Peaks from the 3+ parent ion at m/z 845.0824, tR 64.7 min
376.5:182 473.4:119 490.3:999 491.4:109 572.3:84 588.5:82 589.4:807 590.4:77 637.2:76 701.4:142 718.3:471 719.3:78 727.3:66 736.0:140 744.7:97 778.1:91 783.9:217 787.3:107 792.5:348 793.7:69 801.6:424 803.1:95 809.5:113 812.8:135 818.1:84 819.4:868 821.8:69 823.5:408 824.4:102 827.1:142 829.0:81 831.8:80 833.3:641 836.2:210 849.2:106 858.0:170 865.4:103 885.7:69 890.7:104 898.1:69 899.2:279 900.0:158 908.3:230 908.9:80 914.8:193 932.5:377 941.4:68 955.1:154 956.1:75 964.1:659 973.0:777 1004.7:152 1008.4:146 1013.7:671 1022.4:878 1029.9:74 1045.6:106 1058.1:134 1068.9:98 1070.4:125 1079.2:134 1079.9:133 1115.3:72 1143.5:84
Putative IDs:
1) C(+57.02)SGNGGGDVHQGFQSLLTEVNK(+229.16): very strong
Molecular formula: C103[13C]4H170N31[15N]O37S; Theoretical neutral mass: 2532.2230 Da; Mass error: +0.9 ppm; Share of listed intensity explained: 56%; Order not fixed by the main ion series: C1-S2, G5-V9, Q11-F13, N21-K22
Assignments:
  490.3 y_2+
  589.4 y_3+
  718.3 y_4+
  819.4 y_5+
  932.5 y_6+
  1045.6 y_7+
  865.4 y_13++
  1058.1 y_18++
  1115.3 y_19++
  1143.5 y_20++
  941.4 b_10+
  637.2 b_13++
  701.4 b_14++
  744.7 b_15++
  801.6 b_16++
  858.0 b_17++
  908.3 b_18++
  1022.4 b_20++
  572.3 y_3-NH3+
  787.3 b_9-NH3+
  736.0 b_15-H2O++
  792.5 b_16-H2O++
  1070.4 b_21-H2O++
  973.0 b_19++ or y_15++
  491.4 y_2+ 13C
  590.4 y_3+ 13C
  719.3 y_4+ 13C

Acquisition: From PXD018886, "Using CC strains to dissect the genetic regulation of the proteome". Species of origin: Mus musculus. Liver proteomes from male and female mice of 58 Collaborative Cross inbred strains were profiled to study genetic and sex regulation of protein abundance and map protein QTLs. Samples were multiplexed in twelve TMT11plex sets with a pooled reference channel, each fractionated before LC-MS/MS. The sample: material: liver; strain: Collaborative Cross inbred strains (mixed); mixed: 10 Collaborative Cross mice of both sexes plus pooled reference channel. The digesting enzyme was trypsin. Instrument = Orbitrap Fusion Lumos; fragmentation = CID. Low-resolution MS/MS; allow 0.5 m/z on fragment masses.